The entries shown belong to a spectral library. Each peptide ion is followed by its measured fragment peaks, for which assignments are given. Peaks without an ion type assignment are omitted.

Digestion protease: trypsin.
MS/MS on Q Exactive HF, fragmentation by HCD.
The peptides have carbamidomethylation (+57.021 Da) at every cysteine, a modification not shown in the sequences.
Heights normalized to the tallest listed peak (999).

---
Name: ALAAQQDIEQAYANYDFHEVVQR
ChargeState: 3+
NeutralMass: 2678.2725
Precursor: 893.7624
mz: [101.071, 110.071, 115.086, 120.081, 136.075, 143.081, 157.133, 175.119, 185.128, 200.102, 201.123, 229.116, 244.092, 256.164, 271.139, 303.175, 327.201, 357.175, 402.244, 501.311, 630.359, 689.331, 767.412, 770.864, 806.381, 861.894, 914.486, 1029.509, 1192.573, 1306.608, 1377.653, 1540.713]
intensity: [327, 141, 129, 186, 347, 176, 698, 332, 999, 243, 257, 130, 253, 750, 171, 169, 196, 116, 195, 160, 202, 116, 205, 165, 133, 123, 225, 221, 119, 264, 259, 169]
ann: ["imm. Q", "imm. H", "internal-AA-CO", "imm. F", "imm. Y", "internal-AA", "a2", "y1", "b2", "internal-AQ", "internal-DI-CO", "internal-DI", "internal-QD", "b3", "internal-AAQ", "y2", "b4", "internal-QDI", "y3", "y4", "y5", "y11++", "y6", "y12++", "y13++", "y14-NH3++", "y7", "y8", "y9", "y10", "y11", "y12"]
Probability: 0.99

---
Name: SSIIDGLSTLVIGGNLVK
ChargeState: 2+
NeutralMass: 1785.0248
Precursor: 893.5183
mz: [129.102, 130.086, 147.112, 173.128, 175.070, 183.112, 187.143, 197.127, 199.179, 200.138, 201.123, 215.138, 227.174, 228.133, 229.116, 246.179, 258.143, 270.143, 286.137, 288.154, 401.237, 530.326, 555.275, 587.352, 686.363, 700.434, 799.499, 912.586, 1013.629, 1100.666, 1270.768, 1385.788]
intensity: [355, 137, 272, 101, 133, 108, 105, 106, 188, 138, 269, 149, 132, 165, 117, 106, 104, 999, 262, 564, 130, 138, 200, 497, 108, 407, 351, 230, 252, 579, 238, 328]
ann: ["y1-H2O", "y1-NH3", "y1", "internal-SI-CO", "b2", "internal-SI-H2O", "internal-TL-CO", "internal-TL-H2O", "internal-II-CO", "internal-NL-CO", "internal-SI", "internal-TL", "internal-II", "internal-NL", "internal-ID", "y2", "internal-GLS", "b3-H2O", "internal-IDG", "b3", "b4", "y5", "b6-H2O", "y6", "b7", "y7", "y8", "y9", "y10", "y11", "y13", "y14"]
Probability: 0.99

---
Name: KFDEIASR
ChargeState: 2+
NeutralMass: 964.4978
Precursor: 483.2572
mz: [120.080, 259.143, 276.169, 315.179, 333.190, 446.274, 502.226, 575.316]
intensity: [523, 64, 999, 56, 705, 188, 49, 46]
ann: ["imm. F", "b2-NH3", "b2", "y3-H2O", "y3", "y4", "b4-H2O", "y5"]
Probability: 0.85
Alternatives: LSDIGFWK, probability 0.05

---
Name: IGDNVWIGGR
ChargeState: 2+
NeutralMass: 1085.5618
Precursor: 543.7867
mz: [143.117, 158.092, 159.091, 171.112, 175.118, 287.096, 289.161, 402.244, 588.323, 687.391, 801.432, 916.456, 973.481]
intensity: [931, 257, 325, 504, 946, 110, 359, 407, 999, 196, 167, 157, 556]
ann: ["a2", "y1-NH3", "imm. W", "b2", "y1", "internal-GDN", "y3", "y4", "y5", "y6", "y7", "y8", "y9"]
Probability: 0.99

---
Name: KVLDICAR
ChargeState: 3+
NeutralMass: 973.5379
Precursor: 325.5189
mz: [101.107, 112.087, 133.043, 158.092, 175.118, 195.083, 200.175, 203.596, 210.159, 211.143, 228.169, 229.131, 246.155, 323.242, 341.254, 389.159, 406.185, 428.286, 456.280]
intensity: [81, 196, 427, 350, 999, 90, 99, 93, 111, 80, 130, 153, 920, 85, 153, 184, 987, 78, 409]
ann: ["a1", "imm. R-NH3", "imm. C(cam)", "y1-NH3", "y1", "y3-NH3++", "a2", "y3++", "b2-H2O", "b2-NH3", "b2", "y2-NH3", "y2", "b3-H2O", "b3", "y3-NH3", "y3", "a4", "b4"]
Probability: 0.99